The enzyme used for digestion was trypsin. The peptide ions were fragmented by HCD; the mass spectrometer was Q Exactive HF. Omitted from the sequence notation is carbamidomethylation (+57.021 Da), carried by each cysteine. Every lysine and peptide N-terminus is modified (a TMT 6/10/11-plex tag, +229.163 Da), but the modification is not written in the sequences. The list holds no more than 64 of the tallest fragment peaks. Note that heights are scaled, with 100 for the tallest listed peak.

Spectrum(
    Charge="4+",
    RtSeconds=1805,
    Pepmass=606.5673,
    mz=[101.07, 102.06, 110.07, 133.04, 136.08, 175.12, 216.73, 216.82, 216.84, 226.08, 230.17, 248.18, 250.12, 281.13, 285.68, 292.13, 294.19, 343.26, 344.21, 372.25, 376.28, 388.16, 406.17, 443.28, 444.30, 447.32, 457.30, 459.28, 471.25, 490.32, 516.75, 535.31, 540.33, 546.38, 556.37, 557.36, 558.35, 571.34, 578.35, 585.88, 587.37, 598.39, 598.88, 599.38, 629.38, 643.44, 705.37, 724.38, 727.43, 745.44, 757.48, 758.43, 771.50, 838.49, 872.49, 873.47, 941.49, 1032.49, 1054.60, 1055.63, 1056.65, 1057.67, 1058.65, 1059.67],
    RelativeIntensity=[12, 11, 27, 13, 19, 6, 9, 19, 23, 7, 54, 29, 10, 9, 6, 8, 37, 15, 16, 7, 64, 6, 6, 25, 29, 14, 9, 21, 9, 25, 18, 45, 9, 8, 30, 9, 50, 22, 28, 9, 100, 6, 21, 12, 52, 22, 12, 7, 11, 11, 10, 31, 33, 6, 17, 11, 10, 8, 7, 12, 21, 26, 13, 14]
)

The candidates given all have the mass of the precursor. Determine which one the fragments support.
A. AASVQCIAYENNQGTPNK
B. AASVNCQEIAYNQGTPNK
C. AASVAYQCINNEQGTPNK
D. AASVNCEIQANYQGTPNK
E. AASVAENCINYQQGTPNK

E; AASVAENCINYQQGTPNK.

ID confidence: 99%
Assigned peaks:
101.07: Imm-Q
102.06: Imm-E
133.04: Imm-C(cam)
136.08: Imm-Y
230.17: tag ion
285.68: y3-NH3++
294.19: y3++
372.25: b2+
376.28: y1+
388.16: internal NCI
406.17: internal NYQ
459.28: b3+
490.32: y2+
540.33: b4-H2O+
558.35: b4+
587.37: y3+
629.38: b5+
727.43: y5-H2O+
745.44: y5+
758.43: b6+
1032.49: b8+